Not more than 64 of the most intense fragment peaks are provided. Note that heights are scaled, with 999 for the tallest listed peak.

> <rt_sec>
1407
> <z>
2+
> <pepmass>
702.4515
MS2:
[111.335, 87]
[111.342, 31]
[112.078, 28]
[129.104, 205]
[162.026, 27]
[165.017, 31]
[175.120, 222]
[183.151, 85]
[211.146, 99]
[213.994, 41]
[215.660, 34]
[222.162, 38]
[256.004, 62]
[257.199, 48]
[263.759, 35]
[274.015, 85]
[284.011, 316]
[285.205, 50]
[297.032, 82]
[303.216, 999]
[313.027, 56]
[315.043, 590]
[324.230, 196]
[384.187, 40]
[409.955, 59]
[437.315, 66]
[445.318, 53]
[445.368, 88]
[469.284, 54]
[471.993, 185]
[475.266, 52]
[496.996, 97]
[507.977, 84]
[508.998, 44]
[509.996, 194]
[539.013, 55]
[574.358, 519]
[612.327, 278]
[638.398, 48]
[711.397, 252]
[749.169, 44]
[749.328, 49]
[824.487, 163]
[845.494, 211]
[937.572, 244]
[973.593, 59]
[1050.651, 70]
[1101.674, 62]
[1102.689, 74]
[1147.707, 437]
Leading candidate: KKPILLVHGDKR
Match confidence: confident, 99%
Could also be: nothing close
Mods: none
Chemical formula: C64H114N20O15
Calculated mass: 1402.8773 Da
Mass error: +8.0 ppm
Share of listed intensity explained: 56%
Organism: Homo sapiens
Neutral mass: 1402.888 Da
Residues whose order the peaks leave open: G9-D10
Explained peaks: 175.120 [y1] | 303.216 [y2] | 475.266 [y4] | 612.327 [y5] | 711.397 [y6] | 824.487 [y7] | 937.572 [y8] | 469.284 [y8^2] | 1050.651 [y9] | 1147.707 [y10] | 574.358 [y10^2] | 638.398 [y11^2] | 257.199 [b2] | 1101.674 [b10] | 285.205 [y2-H2O] | 183.151 [internal PI-CO] | 211.146 [internal PI] | 324.230 [internal PIL] | 437.315 [internal PILL]

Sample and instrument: Material from Homo sapiens was analysed. Protein cleavage by trypsin. Fragmentation technique: HCD.